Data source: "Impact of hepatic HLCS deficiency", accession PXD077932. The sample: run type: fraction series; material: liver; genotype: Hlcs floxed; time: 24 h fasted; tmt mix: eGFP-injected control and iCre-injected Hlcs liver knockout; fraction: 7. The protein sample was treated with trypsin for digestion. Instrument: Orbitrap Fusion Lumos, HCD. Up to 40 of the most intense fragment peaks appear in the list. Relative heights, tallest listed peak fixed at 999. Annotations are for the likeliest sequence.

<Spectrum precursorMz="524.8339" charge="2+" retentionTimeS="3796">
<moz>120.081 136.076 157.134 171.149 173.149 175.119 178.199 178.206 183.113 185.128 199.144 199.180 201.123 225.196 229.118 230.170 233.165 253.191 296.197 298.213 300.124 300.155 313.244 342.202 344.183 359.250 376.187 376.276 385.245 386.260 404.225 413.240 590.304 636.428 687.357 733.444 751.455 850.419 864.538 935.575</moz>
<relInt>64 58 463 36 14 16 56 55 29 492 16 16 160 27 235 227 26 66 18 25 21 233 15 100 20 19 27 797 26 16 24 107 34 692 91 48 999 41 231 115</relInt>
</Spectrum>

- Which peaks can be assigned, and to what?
  751.455 y4, 376.276 y1, 636.428 y3, 185.128 b2, 157.134 a2, 229.118 int. ID, 300.155 int. AID, 864.538 y5, 230.170 tag ion, 201.123 int. ID-CO, 935.575 y6, 413.240 b4, 342.202 int. IDL, 120.081 F immonium, 733.444 y4-H2O, 376.187 int. DLF, 385.245 a4, 298.213 b3, 359.250 y1-NH3

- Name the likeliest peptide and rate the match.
  IAIDLFK(tmt), probability 98%